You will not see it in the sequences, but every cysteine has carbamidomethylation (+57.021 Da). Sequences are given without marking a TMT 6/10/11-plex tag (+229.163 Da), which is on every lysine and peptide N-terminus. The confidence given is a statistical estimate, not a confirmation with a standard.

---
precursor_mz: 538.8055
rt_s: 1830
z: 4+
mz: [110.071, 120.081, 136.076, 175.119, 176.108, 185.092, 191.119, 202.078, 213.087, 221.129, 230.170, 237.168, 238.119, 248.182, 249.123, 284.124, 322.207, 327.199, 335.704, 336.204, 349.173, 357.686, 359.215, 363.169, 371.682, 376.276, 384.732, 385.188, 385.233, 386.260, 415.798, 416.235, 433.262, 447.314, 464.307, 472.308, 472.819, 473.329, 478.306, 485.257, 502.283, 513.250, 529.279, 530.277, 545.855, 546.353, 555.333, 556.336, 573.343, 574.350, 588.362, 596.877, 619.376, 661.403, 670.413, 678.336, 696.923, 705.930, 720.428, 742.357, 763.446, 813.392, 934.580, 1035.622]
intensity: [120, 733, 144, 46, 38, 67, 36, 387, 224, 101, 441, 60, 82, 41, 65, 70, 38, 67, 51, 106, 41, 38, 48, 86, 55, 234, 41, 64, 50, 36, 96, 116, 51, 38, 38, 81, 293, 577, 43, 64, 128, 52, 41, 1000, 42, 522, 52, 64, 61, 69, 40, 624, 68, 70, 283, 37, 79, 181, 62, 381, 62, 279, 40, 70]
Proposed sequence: EGNPDAFTFNKPK 0.99
Modified residues: only the fixed ones
Monoisotopic mass: 2151.1933 Da
Precursor error: -0.2 ppm
Explained intensity: 77%
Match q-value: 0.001
Measured neutral mass: 2151.193 Da
Residues the ladder does not order: none
Labelled peaks:
| m/z | ion |
|---|---|
| 530.28 | b3 |
| 120.08 | imm(F) |
| 596.88 | y6++ |
| 473.33 | y2 |
| 546.35 | y5++ |
| 230.17 | whole tag |
| 742.36 | b5 |
| 472.82 | y4++ |
| 670.41 | y7++ |
| 813.39 | b6 |
| 376.28 | y1 |
| 213.09 | internal PD |
| 705.93 | y8++ |
| 502.28 | a3 |
| 416.24 | b2 |
| 221.13 | internal FT-CO |
| 415.80 | y3++ |
| 363.17 | internal TFN |
| 472.31 | internal NK |
| 696.92 | y8-H2O++ |
| 284.12 | internal PDA |
| 661.40 | y7-H2O++ |
| 619.38 | internal FNK |
| 185.09 | internal PD-CO |
| 249.12 | internal FT |
| 720.43 | internal TFNK |
| 763.45 | y9++ |
| 237.17 | y2++ |
| 513.25 | b3-NH3 |
| 359.22 | b1 |
| 588.36 | y6-NH3++ |
| 464.31 | y4-NH3++ |

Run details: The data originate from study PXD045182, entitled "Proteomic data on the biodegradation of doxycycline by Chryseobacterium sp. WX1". Source organism: Chryseobacterium sp. P567. Sample conditions: strain: WX1; material: cells; time: 24 h; medium: doxycycline degradation medium. Digestion was done with trypsin. The mass spectrometer used was Orbitrap Exploris 480, with HCD as the fragmentation method.